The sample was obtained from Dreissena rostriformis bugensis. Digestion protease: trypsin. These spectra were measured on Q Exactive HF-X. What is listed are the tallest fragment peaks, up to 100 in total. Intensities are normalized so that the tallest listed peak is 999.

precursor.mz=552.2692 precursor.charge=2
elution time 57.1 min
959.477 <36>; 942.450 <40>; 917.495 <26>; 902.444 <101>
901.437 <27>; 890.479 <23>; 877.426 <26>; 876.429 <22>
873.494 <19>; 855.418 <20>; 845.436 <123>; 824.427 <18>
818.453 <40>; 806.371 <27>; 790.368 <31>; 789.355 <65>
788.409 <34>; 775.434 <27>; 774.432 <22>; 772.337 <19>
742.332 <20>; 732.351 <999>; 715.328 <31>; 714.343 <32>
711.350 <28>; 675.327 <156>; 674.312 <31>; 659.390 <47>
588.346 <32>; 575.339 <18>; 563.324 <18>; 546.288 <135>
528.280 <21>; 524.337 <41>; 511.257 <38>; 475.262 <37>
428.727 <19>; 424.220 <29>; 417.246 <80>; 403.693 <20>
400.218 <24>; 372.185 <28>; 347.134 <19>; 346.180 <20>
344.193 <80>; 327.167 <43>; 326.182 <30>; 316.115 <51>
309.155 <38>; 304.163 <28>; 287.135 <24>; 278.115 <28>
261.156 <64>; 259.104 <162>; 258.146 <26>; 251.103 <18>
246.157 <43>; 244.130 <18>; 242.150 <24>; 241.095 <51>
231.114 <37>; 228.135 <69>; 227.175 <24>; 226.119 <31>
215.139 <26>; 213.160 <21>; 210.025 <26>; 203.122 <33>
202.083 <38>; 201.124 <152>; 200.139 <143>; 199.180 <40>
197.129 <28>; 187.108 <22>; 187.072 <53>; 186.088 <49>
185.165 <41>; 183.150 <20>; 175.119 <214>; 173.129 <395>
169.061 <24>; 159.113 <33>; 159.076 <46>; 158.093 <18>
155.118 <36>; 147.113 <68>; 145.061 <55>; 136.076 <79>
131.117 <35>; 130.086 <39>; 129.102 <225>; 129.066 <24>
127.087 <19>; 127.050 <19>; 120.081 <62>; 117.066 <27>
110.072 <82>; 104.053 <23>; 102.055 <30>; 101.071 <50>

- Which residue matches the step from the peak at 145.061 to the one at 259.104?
  The peaks are 114.043 apart, matching asparagine (N) with residue mass 114.043.

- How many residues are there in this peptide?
  The peptide is 10 residues long.

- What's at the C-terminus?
  Arginine [R].

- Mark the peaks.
  175.119 [y(1)+ +R], 304.163 [y(2)+ +E], 417.246 [y(3)+ +L], 546.288 [y(4)+ +E], 675.327 [y(5)+ +E], 732.351 [y(6)+ +G], 845.436 [y(7)+ +I], 959.477 [y(8)+ +N], 145.061 [b(2)+ +GS], 259.104 [b(3)+ +N], 372.185 [b(4)+ +I], 158.093 [y(1)-NH3+], 287.135 [y(2)-NH3+], 400.218 [y(3)-NH3+], 528.280 [y(4)-H2O+], 714.343 [y(6)-H2O+], 715.328 [y(6)-NH3+], 942.450 [y(8)-NH3+], 127.050 [b(2)-H2O+], 241.095 [b(3)-H2O+], 117.066 [a(2)+], 344.193 [a(4)+], 316.115 [internal GEE], 102.055 [Imm-E]

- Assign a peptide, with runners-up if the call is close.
  GSNIGEELER
Confidence: very high, 99%
Not ruled out: none found